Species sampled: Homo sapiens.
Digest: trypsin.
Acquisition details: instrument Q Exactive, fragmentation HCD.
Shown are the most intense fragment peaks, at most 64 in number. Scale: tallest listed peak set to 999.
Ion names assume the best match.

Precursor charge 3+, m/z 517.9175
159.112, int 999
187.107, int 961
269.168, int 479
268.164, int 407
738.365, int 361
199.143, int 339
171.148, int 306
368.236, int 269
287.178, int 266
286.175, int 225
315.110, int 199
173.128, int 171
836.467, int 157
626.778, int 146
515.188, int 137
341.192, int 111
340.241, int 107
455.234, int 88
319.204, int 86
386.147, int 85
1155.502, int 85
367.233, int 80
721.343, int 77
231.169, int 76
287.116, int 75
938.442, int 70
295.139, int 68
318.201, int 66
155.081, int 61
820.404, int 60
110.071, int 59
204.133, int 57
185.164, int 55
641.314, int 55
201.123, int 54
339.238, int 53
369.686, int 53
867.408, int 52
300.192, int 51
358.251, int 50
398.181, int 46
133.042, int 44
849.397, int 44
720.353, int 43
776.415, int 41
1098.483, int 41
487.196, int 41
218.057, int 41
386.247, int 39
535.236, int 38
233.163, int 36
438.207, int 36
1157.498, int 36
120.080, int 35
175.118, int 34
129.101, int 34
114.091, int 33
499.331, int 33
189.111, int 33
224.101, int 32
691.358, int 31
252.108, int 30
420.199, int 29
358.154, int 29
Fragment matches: 204.133 = y2 +GK | 341.192 = y3 +H | 455.234 = y4 +N | 641.314 = y5 +W | 738.365 = y6 +P | 369.686 = y6 2+ | 867.408 = y7 +E | 938.442 = y8 +A | 1098.483 = y9 +C(+57.02) | 1155.502 = y10 +G | 626.778 = y11 2+ +P | 187.107 = b2 +SV | 300.192 = b3 +L | 129.101 = y1-H2O | 438.207 = y4-NH3 | 721.343 = y6-NH3 | 849.397 = y7-H2O | 159.112 = a2 | 155.081 = int PG | 218.057 = int GC(+57.02) | 252.108 = int NH | 268.164 = int LPG | 315.110 = int PGC(+57.02) | 367.233 = int VLPG | 386.147 = int PGC(+57.02)A | 398.181 = int PWN | 515.188 = int PGC(+57.02)AE | 535.236 = int PWNH | 110.071 = H immonium | 133.042 = C(cam) immonium
Likeliest peptide: SVLPGC(+57.02)AEPWNHGK
Est. probability: 99%
Other candidates: none
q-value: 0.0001
Source protein: Immunoglobulin heavy constant alpha 1 (IGHA1, P01876)
Position in protein: 187-200
Protein's organism: Homo sapiens
Observed mass: 1550.731 Da
Residues whose order the peaks leave open: S1-V2, G13-K14